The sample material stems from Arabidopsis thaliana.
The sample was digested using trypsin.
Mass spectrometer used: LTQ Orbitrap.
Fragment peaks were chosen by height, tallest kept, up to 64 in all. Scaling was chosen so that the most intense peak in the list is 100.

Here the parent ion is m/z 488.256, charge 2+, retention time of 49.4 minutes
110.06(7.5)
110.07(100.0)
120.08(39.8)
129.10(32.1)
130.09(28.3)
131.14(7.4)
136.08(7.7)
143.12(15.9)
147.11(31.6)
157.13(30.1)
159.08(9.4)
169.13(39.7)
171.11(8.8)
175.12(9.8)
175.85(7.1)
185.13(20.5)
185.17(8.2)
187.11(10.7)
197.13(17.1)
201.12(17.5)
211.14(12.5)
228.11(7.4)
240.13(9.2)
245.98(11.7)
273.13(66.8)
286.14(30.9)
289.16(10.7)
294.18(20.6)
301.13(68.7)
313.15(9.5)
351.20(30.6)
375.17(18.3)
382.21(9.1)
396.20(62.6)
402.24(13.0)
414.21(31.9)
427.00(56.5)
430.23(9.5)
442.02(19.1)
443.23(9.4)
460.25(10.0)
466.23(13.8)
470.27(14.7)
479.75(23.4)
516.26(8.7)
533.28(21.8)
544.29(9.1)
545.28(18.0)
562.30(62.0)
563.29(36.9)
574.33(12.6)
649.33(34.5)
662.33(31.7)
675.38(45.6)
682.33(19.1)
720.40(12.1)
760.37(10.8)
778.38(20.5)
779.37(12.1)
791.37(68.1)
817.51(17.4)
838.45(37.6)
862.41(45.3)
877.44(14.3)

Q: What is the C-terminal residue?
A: Lysine, written K.

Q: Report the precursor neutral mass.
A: (m/z − 1.00728) × 2 = 974.497 Da.

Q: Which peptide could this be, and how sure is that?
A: HYLPNGFK - confident, 99%

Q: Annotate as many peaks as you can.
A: 110.07 [imm. H] | 120.08 [imm. F] | 129.10 [y1-H2O] | 130.09 [y1-NH3] | 136.08 [imm. Y] | 147.11 [y1] | 211.14 [LP internal] | 273.13 [a2] | 294.18 [y2] | 301.13 [b2] | 351.20 [y3] | 396.20 [b3-H2O] | 414.21 [b3] | 545.28 [y5-NH3] | 562.30 [y5] | 675.38 [y6] | 682.33 [b6] | 838.45 [y7]